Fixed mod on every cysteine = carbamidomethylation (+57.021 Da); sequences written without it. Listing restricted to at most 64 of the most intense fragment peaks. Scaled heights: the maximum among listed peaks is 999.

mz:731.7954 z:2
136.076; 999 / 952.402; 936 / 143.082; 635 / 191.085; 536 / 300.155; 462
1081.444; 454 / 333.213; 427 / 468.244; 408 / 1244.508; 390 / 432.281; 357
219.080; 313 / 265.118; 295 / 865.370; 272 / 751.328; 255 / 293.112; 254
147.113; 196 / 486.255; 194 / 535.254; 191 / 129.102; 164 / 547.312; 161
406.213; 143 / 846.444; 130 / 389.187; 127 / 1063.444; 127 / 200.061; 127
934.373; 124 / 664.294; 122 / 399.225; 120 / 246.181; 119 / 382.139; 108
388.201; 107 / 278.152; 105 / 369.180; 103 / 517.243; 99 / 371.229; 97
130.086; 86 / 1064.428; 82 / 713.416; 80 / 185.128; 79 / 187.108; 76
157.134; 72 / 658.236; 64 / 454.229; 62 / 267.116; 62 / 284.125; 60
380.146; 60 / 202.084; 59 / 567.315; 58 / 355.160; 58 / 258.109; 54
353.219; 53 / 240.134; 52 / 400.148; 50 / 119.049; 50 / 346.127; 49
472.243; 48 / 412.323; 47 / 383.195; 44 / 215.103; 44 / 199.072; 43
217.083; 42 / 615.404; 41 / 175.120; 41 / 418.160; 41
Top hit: SMYESNSEEQMK (0.99)
PTMs: none
Molecular formula: C58H91N15O25S2
Monoisotopic mass: 1461.5752 Da
Mass error: +0.7 ppm
Intensity explained: 59%
Bond coverage: 10 of 11
Protein: Odorant binding protein 4 precursor (Obp4, A0A7M6UQF8)
Position in protein: 39-50
Organism: Apis mellifera
Neutral mass: 1461.576 Da
Residues the ladder does not order: S1-M2
Assignments: 136.076 [imm Y], 952.402 [y8], 191.085 [a2], 1081.444 [y9], 1244.508 [y10], 219.080 [b2], 265.118 [int(YE-28)], 865.370 [y7], 751.328 [y6], 293.112 [int(YE)], 147.113 [y1], 535.254 [y4], 129.102 [y1-18], 406.213 [y3], 389.187 [y3-17], 1063.444 [y9-18], 664.294 [y5], 382.139 [b3], 388.201 [y3-18], 278.152 [y2], 517.243 [y4-18], 130.086 [y1-17], 1064.428 [y9-17], 380.146 [int(YES)], 258.109 [int(EQ)], 346.127 [int(SEE)], 199.072 [int(ES-18)], 217.083 [int(ES)], 418.160 [int(ESNS)]

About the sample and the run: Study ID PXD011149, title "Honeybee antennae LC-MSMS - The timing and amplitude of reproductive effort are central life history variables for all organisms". The sample derives from Apis mellifera. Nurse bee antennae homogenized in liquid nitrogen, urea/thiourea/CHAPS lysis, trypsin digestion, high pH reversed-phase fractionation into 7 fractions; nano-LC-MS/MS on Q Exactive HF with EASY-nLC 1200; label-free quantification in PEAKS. Digestion was done with trypsin.